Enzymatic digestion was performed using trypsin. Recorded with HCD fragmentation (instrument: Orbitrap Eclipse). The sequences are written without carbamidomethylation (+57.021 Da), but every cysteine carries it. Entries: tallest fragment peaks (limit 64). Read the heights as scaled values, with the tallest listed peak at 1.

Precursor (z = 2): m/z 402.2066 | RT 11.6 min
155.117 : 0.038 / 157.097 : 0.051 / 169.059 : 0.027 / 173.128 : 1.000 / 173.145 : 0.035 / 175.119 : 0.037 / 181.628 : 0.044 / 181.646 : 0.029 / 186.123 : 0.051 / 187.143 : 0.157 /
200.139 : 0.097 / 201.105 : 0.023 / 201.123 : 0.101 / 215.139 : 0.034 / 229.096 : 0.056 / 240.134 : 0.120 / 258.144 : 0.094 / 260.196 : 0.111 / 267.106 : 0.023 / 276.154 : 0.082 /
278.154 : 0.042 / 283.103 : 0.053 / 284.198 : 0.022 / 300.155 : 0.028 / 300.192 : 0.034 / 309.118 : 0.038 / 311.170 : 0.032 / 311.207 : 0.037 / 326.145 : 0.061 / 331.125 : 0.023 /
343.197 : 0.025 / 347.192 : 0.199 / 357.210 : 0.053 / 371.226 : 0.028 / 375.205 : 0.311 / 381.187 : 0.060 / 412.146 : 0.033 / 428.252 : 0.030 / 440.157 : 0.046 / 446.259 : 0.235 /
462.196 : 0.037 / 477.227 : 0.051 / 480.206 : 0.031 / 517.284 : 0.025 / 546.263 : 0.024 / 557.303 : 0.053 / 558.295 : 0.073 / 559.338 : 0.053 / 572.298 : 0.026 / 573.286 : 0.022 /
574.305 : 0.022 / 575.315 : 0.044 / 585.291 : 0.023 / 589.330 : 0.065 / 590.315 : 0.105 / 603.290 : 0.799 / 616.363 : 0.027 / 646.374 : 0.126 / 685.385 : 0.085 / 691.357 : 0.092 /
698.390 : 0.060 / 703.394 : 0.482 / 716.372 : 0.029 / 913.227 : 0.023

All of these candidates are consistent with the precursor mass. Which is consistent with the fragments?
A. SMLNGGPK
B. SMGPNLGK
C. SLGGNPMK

Candidate C, SLGGNPMK.

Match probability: 0.98
Ion assignments: {"173.128": "a2", "201.123": "b2", "240.134": "b3-H2O", "258.144": "b3", "278.154": "y2", "326.145": "int(GGNP)", "375.205": "y3", "546.263": "y5", "603.290": "y6", "716.372": "y7"}
Likely also present: VGSIVAEK/2 at m/z 401.74, with b2 157.097, y2 276.154, y3 347.192, b4 357.210, y4 446.259, y6 646.374, y7 703.394